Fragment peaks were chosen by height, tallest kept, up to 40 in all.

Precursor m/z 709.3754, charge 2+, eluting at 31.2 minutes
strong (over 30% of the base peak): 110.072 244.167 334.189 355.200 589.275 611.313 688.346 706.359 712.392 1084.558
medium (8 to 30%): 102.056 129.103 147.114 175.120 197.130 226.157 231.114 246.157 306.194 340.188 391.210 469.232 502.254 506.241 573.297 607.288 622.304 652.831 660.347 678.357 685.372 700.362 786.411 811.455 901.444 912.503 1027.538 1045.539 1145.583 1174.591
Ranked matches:
1. (+26)-LGHGDTVPLEEPK - 85%
Theoretical neutral mass: 1416.7249 Da
Precursor error: +8.0 ppm
Explained intensity: 82%
Bond coverage: 10 of 12
Assigned peaks:
| m/z | ion |
|---|---|
| 102.056 | Imm-E |
| 110.072 | Imm-H |
| 129.103 | y1-H2O |
| 147.114 | y1 |
| 197.130 | b2 |
| 226.157 | y2-H2O |
| 244.167 | y2 |
| 306.194 | a3 |
| 334.189 | b3 |
| 340.188 | PLE internal |
| 355.200 | y3-H2O |
| 391.210 | b4 |
| 469.232 | PLEE internal |
| 502.254 | y4 |
| 506.241 | b5 |
| 589.275 | b6-H2O |
| 607.288 | b6 |
| 611.313 | y11^2 |
| 678.357 | a7 |
| 688.346 | b7-H2O |
| 706.359 | b7 |
| 712.392 | y6 |
| 811.455 | y7 |
| 912.503 | y8 |
| 1027.538 | y9 |
| 1045.539 | b10 |
| 1084.558 | y10 |
| 1174.591 | b11 |

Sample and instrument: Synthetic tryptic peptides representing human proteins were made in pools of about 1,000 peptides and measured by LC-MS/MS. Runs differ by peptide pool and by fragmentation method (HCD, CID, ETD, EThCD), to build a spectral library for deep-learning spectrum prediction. Acquired on Orbitrap Fusion ETD with HCD. The peptides are synthetic standards.